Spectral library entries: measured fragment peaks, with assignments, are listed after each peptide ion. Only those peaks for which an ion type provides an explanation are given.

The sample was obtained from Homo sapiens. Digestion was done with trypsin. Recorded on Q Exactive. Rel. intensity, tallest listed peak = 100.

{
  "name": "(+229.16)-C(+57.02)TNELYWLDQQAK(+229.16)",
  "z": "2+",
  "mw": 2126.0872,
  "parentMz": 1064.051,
  "MZ": [159.092, 230.170, 244.092, 257.125, 322.155, 345.140, 350.150, 357.177, 359.251, 362.205, 376.276, 390.201, 447.313, 463.257, 491.249, 558.344, 575.372, 577.297, 605.292, 686.404, 703.430, 706.339, 734.334, 818.455, 819.424, 847.418, 931.544, 982.486, 993.459, 1010.480, 1055.538, 1117.619, 1168.563, 1196.566, 1280.681, 1309.643, 1393.758, 1424.671, 1552.719, 1680.783],
  "intensity": [10, 100, 3, 2, 2, 3, 3, 2, 2, 26, 57, 32, 38, 9, 12, 6, 17, 5, 23, 21, 37, 33, 70, 23, 14, 55, 17, 11, 2, 46, 7, 24, 8, 15, 13, 7, 5, 17, 2, 2],
  "assignment": ["W immonium", "tag ion", "NE internal", "QQ internal", "YW-CO internal", "TNE internal", "YW internal", "NEL internal", "y1-NH3", "a1", "y1", "b1", "y2", "a2", "b2", "y3-NH3", "y3", "a3", "b3", "y4-NH3", "y4", "a4", "b4", "y5", "a5", "b5", "y6", "a6", "b6-NH3", "b6", "precursor-NH3^2", "y7", "a7", "b7", "y8", "b8", "y9", "b9", "b10", "b11"]
}
ID confidence: confident, 99%

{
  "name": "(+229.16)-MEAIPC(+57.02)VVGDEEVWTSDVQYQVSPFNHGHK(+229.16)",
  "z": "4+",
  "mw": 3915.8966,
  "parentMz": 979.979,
  "MZ": [102.055, 110.071, 159.091, 173.056, 187.106, 217.082, 228.134, 230.096, 230.170, 245.077, 258.091, 286.103, 292.129, 302.134, 304.114, 333.215, 357.159, 361.211, 374.119, 376.275, 462.259, 490.253, 513.334, 561.290, 570.356, 628.277, 646.380, 674.374, 707.415, 821.458, 903.465, 931.457, 1030.530, 1048.556, 1065.581, 1129.593, 1152.609, 1251.678],
  "intensity": [5, 6, 16, 6, 4, 4, 7, 13, 43, 5, 23, 4, 5, 4, 6, 5, 11, 9, 4, 16, 7, 38, 15, 89, 27, 5, 16, 100, 9, 6, 5, 22, 8, 4, 32, 5, 10, 4],
  "assignment": ["E immonium", "H immonium", "W immonium", "GD internal", "VS internal", "DE-CO internal", "VQ internal", "PC(+57.02)-CO internal", "tag ion", "DE internal", "PC(+57.02) internal", "TSD-H2O internal", "QY internal", "SDV internal", "TSD internal", "a1", "PC(+57.02)V internal", "b1", "DEE internal", "y1", "a2", "b2", "y2", "b3", "y3", "PC(+57.02)VVGD internal", "a4", "b4", "y4", "y5", "a6", "b6", "b7", "y7-NH3", "y7", "b8", "y8", "y9"]
}
ID confidence: confident, 99%